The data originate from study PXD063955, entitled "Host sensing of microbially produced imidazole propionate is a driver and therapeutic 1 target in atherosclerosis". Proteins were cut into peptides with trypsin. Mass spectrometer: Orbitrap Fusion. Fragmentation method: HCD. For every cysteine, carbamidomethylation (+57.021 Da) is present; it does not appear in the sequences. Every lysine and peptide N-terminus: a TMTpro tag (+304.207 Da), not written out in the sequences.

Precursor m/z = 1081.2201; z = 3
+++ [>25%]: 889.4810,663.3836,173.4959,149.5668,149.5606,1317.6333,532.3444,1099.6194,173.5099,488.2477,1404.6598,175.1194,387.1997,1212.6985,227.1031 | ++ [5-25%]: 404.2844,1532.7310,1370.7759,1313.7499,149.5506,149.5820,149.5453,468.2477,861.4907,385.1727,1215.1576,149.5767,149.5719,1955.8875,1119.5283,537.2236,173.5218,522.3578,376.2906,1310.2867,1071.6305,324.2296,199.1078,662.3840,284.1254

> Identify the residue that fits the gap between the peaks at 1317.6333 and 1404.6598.
The peaks are 87.0265 apart, matching serine (S) with residue mass 87.0320.

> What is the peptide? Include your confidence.
VQMPEPLLTGPEIQSPTSTEQSVTPDR
Match confidence: 0.99

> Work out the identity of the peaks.
175.1194 = y1 | 199.1078 = int(PT) | 227.1031 = int(PE) | 284.1254 = int(GPE) | 324.2296 = int(PLL) | 376.2906 = a1 | 385.1727 = int(TGPE) | 387.1997 = y3 | 404.2844 = b1 | 468.2477 = int(PEIQ) | 488.2477 = y4 | 532.3444 = b2 | 663.3836 = b3 | 861.4907 = a5 | 889.4810 = b5 | 1099.6194 = b7 | 1119.5283 = y10 | 1212.6985 = b8 | 1313.7499 = b9 | 1317.6333 = y12 | 1370.7759 = b10 | 1404.6598 = y13 | 1532.7310 = y14

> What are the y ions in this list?
y1, y3, y4, y10, y12, y13 and y14.